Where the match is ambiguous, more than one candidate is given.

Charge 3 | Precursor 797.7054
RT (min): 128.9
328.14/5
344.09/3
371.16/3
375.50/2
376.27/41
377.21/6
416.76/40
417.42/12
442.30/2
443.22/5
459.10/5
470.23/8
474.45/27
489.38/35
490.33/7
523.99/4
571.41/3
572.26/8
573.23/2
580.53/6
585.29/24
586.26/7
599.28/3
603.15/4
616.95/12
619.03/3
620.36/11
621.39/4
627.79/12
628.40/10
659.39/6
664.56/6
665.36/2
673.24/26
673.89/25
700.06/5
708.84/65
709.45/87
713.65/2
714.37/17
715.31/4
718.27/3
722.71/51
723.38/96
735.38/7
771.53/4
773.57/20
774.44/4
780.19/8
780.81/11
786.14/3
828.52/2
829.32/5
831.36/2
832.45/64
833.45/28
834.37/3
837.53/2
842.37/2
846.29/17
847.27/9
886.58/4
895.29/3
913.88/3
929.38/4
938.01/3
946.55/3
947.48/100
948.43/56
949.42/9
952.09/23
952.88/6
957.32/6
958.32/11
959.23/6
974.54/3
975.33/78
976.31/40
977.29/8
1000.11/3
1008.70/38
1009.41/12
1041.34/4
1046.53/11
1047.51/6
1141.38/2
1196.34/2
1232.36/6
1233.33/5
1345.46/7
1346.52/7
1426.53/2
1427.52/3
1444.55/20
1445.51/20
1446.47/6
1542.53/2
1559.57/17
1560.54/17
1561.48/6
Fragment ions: 376.27 (y(1)); 377.21 (y(1) iso1); 416.76 (y(5)²⁺); 443.22 (b(3)); 474.45 (y(6)²⁺); 489.38 (y(2)); 490.33 (y(2) iso1); 580.53 (y(8)²⁺); 585.29 (b(4)-H2O); 603.15 (b(4)); 616.95 (b(9)²⁺); 620.36 (y(3)); 621.39 (y(3) iso1); 673.24 (b(10)²⁺); 708.84 (y(10)²⁺); 718.27 (b(5)); 722.71 (b(11)²⁺); 735.38 (y(4)); 773.57 (y(11)²⁺); 780.81 (b(12)²⁺); 832.45 (y(5)); 833.45 (y(5) iso1); 837.53 (y(12)²⁺); 846.29 (b(6)); 847.27 (b(6) iso1); 947.48 (y(6)); 948.43 (y(6) iso1); 952.09 (b(15)²⁺); 957.32 (b(7)-H2O); 958.32 (b(7)-NH3); 959.23 (b(7)-NH3 iso1); 975.33 (b(7)); 976.31 (b(7) iso1); 1008.70 (b(16)²⁺); 1046.53 (y(7)); 1047.51 (y(7) iso1); 1232.36 (b(9)); 1233.33 (b(9) iso1); 1345.46 (b(10)); 1346.52 (b(10) iso1); 1426.53 (b(11)-H2O); 1427.52 (b(11)-NH3); 1444.55 (b(11)); 1445.51 (b(11) iso1); 1542.53 (b(12)-NH3); 1559.57 (b(12)); 1560.54 (b(12) iso1)
Sequence: QWQC[Carbamidomethyl]DQEPC[Carbamidomethyl]LVDPDMIK[TMT6plex], near certain, 99%
PTMs: carbamidomethylation on C4, carbamidomethylation on C9 and a TMT 6/10/11-plex tag on K17 | Calculated mass: 2390.0908 Da | Mass error: +1.5 ppm | Cleavages seen: 13 of 16 | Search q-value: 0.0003 | Protein: Tubulointerstitial nephritis antigen-like (TINAGL1, Q9GZM7) | Protein's organism: Homo sapiens | Observed mass: 2390.094 Da | Residues the ladder does not order: Q1-Q3, P8-C9

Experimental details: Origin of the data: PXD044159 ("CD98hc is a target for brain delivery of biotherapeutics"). Sample origin: Homo sapiens. Digestion protease: trypsin. Mass spectrometer Orbitrap Fusion, fragmentation CID. Fragment tolerance: 0.5 m/z.